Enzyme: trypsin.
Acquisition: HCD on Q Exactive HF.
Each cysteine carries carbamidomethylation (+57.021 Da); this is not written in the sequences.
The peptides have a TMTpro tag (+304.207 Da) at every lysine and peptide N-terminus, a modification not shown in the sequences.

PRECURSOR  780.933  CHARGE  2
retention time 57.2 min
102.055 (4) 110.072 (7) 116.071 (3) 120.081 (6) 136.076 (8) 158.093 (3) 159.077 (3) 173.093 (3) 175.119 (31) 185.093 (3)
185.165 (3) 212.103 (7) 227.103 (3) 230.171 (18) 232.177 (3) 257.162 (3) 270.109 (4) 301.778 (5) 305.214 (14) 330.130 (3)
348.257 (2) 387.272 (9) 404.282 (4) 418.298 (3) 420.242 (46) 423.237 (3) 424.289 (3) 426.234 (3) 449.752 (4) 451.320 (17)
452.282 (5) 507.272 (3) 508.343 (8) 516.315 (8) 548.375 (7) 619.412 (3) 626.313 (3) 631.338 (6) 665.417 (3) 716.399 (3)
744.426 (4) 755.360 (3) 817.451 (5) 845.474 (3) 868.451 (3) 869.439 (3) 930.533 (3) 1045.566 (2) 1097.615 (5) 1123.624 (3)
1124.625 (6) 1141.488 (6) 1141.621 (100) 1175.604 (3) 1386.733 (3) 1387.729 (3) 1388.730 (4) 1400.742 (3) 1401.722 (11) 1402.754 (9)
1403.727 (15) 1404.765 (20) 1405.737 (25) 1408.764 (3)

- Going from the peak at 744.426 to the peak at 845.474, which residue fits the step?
  The peaks are 101.048 apart, matching threonine (T) with residue mass 101.048.

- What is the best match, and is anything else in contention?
  DPNLTAEEIVR, probability 0.99

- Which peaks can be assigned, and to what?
  102.055 = E immonium; 158.093 = y1-NH3; 173.093 = internal-TA; 175.119 = y1; 212.103 = internal-PN; 257.162 = y2-NH3; 305.214 = whole tag; 330.130 = internal-AEE; 387.272 = y3; 420.242 = b1; 426.234 = internal-PNLT; 516.315 = y4; 626.313 = internal-PNLTAE; 631.338 = b3; 716.399 = y6; 744.426 = b4; 817.451 = y7; 845.474 = b5; 930.533 = y8; 1045.566 = b7; 1123.624 = y10-H2O; 1141.621 = y10; 1386.733 = b10; 1387.729 = b10 isotope; 1388.730 = b10 2nd isotope